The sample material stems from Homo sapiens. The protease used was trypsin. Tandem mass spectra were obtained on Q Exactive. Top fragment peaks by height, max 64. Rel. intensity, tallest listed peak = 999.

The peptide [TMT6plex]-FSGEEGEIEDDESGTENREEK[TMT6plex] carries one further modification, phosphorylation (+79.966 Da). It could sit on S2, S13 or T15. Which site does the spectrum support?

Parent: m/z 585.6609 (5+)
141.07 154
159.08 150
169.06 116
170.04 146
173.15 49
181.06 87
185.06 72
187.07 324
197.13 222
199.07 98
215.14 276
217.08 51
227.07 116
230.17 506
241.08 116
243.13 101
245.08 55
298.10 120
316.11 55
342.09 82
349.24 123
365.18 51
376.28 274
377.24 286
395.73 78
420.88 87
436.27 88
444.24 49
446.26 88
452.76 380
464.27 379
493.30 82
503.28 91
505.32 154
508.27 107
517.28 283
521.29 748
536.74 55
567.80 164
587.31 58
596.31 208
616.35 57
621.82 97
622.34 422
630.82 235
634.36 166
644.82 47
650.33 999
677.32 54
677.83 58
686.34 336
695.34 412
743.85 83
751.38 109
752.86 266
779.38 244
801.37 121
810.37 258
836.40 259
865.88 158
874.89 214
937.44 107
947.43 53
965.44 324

The assignment to S13 agrees with y7 2+ at 567.80 and y8 2+ at 596.31, while the assignment to T15 does not. The modification must be on S13, not on S2, to fit b2 at 464.27, b3 at 521.29 and b4 at 650.33. The residue carrying it is S13: [TMT6plex]-FSGEEGEIEDDES[Phospho]GTENREEK[TMT6plex].

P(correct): 0.95
Other contenders: [TMT6plex]-FSGEEGEIEDDESGT[Phospho]ENREEK[TMT6plex] (confidence 0.05)
Explained peaks under the best match: int. GT-H2O (141.07), int. GT (159.08), int. GE-H2O (169.06), int. GE (187.07), int. EI-CO (215.14), int. ED-CO (217.08), int. ED-H2O (227.07), whole tag (230.17), int. EI (243.13), int. ED (245.08), int. GEE-H2O (298.10), int. GEE (316.11), a1 (349.24), y1 (376.28), b1 (377.24), y4 2+ (395.73), a2 (436.27), y5-NH3 2+ (444.24), b2-H2O (446.26), y5 2+ (452.76), b2 (464.27), a3 (493.30), b3-H2O (503.28), y2 (505.32), y6-H2O 2+ (508.27), y6 2+ (517.28), b3 (521.29), y7 2+ (567.80), y8-H2O 2+ (587.31), y8 2+ (596.31), y3-H2O (616.35), a4 (622.34), y9-H3PO4 2+ (630.82), y3 (634.36), b4 (650.33), y10-H3PO4 2+ (695.34), a5 (751.38), y11-H3PO4 2+ (752.86), b5 (779.38), y12-H3PO4 2+ (810.37), b6 (836.40), y13-H3PO4 2+ (874.89), a7 (937.44), b7-H2O (947.43), b7 (965.44)